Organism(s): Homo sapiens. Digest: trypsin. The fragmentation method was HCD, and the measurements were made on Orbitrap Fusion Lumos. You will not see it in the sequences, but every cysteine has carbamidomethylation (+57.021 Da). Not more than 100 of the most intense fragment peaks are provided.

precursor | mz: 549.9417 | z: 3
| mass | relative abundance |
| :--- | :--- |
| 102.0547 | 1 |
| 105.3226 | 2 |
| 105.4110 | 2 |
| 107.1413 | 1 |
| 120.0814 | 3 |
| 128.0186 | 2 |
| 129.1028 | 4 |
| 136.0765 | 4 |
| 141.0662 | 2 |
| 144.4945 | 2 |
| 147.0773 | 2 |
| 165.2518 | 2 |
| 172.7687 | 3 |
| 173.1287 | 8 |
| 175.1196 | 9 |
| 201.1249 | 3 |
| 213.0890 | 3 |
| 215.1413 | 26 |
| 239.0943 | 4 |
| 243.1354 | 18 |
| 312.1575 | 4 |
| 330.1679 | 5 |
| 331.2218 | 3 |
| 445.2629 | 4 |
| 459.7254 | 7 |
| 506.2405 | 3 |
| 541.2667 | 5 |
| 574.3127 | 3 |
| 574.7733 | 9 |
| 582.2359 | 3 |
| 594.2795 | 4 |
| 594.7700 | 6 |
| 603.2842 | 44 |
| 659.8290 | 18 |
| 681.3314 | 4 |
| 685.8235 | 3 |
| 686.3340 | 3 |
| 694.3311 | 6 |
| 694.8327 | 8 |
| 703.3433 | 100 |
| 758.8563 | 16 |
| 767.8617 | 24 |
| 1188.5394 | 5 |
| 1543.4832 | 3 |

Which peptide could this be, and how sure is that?
LQ[Deamidated]SIGTENTEENRR
Posterior probability: 0.99

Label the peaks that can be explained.
imm E (102.0547), int. SI-CO (173.1287), y1 (175.1196), int. SI (201.1249), a2 (215.1413), b2 (243.1354), b3-H2O (312.1575), b3 (330.1679), y2 (331.2218), y3 (445.2629), y7^2 (459.7254), y4 (574.3127), y9^2 (574.7733), y10-H2O^2 (594.2795), y10-NH3^2 (594.7700), y10^2 (603.2842), y11^2 (659.8290), y5-NH3 (686.3340), y12-H2O^2 (694.3311), y12-NH3^2 (694.8327), y5 (703.3433), y13-H2O^2 (758.8563), y13^2 (767.8617), y10-NH3 (1188.5394)